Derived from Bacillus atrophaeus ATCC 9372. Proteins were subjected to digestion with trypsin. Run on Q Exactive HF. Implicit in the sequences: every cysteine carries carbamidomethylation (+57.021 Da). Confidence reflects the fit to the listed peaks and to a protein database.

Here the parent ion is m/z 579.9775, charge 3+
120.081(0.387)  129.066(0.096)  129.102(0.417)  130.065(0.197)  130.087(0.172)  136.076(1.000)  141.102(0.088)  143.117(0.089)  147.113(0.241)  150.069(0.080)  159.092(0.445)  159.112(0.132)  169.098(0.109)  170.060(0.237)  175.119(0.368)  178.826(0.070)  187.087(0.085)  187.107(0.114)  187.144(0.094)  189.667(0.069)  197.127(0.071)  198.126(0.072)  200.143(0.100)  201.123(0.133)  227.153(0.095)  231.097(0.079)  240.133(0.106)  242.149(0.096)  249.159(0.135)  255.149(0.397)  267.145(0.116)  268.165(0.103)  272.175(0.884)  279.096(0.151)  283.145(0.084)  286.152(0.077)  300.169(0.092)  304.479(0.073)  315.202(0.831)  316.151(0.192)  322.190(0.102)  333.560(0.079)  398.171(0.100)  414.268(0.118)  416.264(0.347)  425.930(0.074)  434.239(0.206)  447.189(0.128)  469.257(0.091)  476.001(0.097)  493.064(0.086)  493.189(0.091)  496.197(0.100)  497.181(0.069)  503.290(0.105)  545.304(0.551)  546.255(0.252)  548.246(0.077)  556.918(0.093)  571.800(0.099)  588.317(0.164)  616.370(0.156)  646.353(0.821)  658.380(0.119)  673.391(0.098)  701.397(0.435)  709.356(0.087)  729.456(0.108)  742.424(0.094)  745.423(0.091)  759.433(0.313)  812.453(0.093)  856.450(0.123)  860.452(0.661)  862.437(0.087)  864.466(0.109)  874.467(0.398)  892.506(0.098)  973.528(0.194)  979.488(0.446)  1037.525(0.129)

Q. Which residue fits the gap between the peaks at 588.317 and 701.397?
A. Gap of 113.080 observed, consistent with residue mass 113.084 for leucine or isoleucine (L/I).

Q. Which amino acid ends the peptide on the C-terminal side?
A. It is arginine (R).

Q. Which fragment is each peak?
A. 175.12 is y1 | 416.26 is y3 | 545.30 is y4 | 646.35 is y5 | 759.43 is y6 | 874.47 is y7 | 1037.53 is y8 | 434.24 is b4 | 588.32 is b6 | 701.40 is b7 | 864.47 is b8 | 979.49 is b9 | 286.15 is y2-NH3 | 856.45 is y7-H2O | 198.13 is b2-H2O | 268.17 is internal PGL | 546.26 is internal PGLYD | 120.08 is F immonium | 136.08 is Y immonium

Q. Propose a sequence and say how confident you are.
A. KSFAPGLYDLTELQR (prob. 99%)

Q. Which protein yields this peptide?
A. DNA topoisomerase 3 (topB, A0ABM5M4I6), residues 267 to 281.